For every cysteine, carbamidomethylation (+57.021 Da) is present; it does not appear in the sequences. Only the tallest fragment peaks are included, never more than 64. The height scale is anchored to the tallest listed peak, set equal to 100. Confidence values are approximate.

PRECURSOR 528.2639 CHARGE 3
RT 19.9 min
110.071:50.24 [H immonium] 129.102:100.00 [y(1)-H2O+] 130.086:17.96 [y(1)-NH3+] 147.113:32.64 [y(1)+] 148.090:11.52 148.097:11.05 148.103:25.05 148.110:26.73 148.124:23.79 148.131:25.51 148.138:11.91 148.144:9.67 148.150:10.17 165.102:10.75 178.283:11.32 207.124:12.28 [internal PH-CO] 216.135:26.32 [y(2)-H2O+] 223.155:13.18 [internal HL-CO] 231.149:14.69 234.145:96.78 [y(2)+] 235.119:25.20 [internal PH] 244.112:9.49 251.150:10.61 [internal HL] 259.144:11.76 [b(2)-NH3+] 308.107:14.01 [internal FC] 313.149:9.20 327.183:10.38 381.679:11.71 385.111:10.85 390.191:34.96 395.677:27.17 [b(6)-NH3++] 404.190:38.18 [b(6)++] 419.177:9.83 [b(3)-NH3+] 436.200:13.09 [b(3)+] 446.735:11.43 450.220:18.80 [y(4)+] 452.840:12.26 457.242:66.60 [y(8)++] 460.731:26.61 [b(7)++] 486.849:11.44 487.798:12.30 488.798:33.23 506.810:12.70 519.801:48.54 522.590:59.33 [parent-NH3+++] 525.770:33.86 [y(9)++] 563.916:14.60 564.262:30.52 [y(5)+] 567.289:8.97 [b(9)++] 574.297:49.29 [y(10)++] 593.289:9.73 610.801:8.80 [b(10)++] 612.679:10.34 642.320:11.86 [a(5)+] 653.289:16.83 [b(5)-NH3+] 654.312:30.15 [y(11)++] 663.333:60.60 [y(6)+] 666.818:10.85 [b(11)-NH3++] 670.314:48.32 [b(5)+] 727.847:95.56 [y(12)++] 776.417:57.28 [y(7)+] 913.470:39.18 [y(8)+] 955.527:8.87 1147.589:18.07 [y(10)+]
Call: KFCPHHLVNSESK - 0.99
Modified residues: only the fixed ones
Calculated monoisotopic mass: 1581.7722 Da
Explained intensity: 72%
Bonds covered: 12 of 12
From protein: DDB1- and CUL4-associated factor 8 (DCAF8, Q5TAQ9)
Observed mass: 1581.770 Da
Stretches of unproven order: none

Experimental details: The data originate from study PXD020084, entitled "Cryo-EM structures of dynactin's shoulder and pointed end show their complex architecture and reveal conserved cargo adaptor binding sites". The specimen is from Homo sapiens. Experimental condition: run type: fraction series; material: purified dynactin complex from brain; treatment: BS3 crosslinking; dose: 1.5 mM BS3; time: 2 hours crosslinking at 4 °C; extract: strong cation exchange crosslink enrichment; fraction: SCX fractions 24-27. Protease: trypsin. Tandem mass spectra were obtained on Orbitrap Fusion Lumos.